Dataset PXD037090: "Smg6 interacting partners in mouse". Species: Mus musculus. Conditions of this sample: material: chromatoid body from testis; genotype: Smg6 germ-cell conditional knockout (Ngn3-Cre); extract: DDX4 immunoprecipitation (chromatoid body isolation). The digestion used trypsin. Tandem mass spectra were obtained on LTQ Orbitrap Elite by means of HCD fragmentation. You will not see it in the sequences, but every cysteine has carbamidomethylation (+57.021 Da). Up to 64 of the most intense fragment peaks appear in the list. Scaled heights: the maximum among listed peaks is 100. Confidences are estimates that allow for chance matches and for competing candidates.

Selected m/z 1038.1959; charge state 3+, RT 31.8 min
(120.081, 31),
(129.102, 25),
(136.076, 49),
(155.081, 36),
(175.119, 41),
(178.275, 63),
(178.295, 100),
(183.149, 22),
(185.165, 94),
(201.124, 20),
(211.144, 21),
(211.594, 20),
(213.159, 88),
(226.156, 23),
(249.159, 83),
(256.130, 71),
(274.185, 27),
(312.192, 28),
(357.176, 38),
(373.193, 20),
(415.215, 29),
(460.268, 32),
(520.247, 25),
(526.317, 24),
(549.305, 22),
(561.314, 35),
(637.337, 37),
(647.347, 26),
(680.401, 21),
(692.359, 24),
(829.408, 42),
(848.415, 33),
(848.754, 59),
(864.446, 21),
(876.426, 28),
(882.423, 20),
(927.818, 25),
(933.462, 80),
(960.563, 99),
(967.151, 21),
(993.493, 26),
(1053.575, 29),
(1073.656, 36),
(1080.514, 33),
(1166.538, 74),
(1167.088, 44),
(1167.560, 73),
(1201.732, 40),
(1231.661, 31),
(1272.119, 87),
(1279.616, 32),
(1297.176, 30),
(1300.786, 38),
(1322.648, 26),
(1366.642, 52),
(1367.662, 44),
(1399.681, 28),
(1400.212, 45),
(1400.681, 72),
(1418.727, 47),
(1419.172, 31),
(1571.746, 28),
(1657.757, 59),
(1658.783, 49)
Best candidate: YLDQMEDLYEDFHIVKLPLLPHEVR, 0.90
Elemental formula: C144H218N34O41S
Monoisotopic mass: 3111.5739 Da
Source protein: ATPase GET3 (Get3, O54984)
Protein's organism: Mus musculus
Observed mass: 3111.566 Da
Order not shown by the fragments: Y1-L2, D3-Q4, E6-I14, P18-L20, P21-E23
Identified fragments: [(175.119, "y1"), (274.185, "y2"), (637.337, "y5"), (960.563, "y8"), (1073.656, "y9"), (1201.732, "y10"), (1300.786, "y11"), (1231.661, "y20²⁺"), (1297.176, "y21²⁺"), (1418.727, "y23²⁺"), (520.247, "b4"), (249.159, "a2"), (357.176, "internal-LDQ"), (120.081, "imm(F)"), (136.076, "imm(Y)")]